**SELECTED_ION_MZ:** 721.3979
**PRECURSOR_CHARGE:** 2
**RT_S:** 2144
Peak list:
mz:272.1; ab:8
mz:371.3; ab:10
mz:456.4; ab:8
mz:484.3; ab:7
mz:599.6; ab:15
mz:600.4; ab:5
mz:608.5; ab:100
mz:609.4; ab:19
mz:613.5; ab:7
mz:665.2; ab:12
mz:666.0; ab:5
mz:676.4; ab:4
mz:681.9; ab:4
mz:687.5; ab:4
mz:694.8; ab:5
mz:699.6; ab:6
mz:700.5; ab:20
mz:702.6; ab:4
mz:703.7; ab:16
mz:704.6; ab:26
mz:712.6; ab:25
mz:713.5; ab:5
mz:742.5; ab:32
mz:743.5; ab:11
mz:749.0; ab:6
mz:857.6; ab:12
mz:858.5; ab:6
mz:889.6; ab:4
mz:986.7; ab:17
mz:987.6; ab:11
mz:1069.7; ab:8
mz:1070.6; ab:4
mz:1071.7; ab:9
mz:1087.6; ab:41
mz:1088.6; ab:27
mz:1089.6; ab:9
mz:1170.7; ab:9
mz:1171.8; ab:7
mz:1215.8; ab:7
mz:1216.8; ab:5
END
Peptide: LIKTEDEEIVPR (0.99)
Modified residues: none
Theoretical neutral mass: 1440.7824 Da
Precursor error: -0.8 ppm
Matched intensity: 77%
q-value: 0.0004
Protein match: ATP-dependent helicase/nuclease subunit A (addA, A0A1M5ZV60)
Protein positions: 1117-1128
Species: Butyrivibrio fibrisolvens
Observed mass: 1440.781 Da
Order not fixed by the main ion series: P11-R12
Peak labels: 272.1 = y2, 371.3 = y3, 484.3 = y4, 613.5 = y5, 742.5 = y6, 857.6 = y7, 986.7 = y8, 1087.6 = y9, 1215.8 = y10, 608.5 = y10++, 665.2 = y11++, 456.4 = b4, 700.5 = b6, 1071.7 = b9, 1170.7 = b10, 1069.7 = y9-H2O, 599.6 = y10-H2O++, 712.6 = precursor-H2O++, 743.5 = y6 iso1, 858.5 = y7 iso1, 987.6 = y8 iso1, 1088.6 = y9 iso1, 1171.8 = b10 iso1, 1216.8 = y10 iso1

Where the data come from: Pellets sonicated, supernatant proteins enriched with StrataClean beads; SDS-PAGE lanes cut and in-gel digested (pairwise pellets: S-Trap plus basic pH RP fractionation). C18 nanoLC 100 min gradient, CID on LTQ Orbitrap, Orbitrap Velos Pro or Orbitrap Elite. The protease here was trypsin. Peptides were fragmented with CID. The fragment scans are low resolution (about ±0.5 m/z).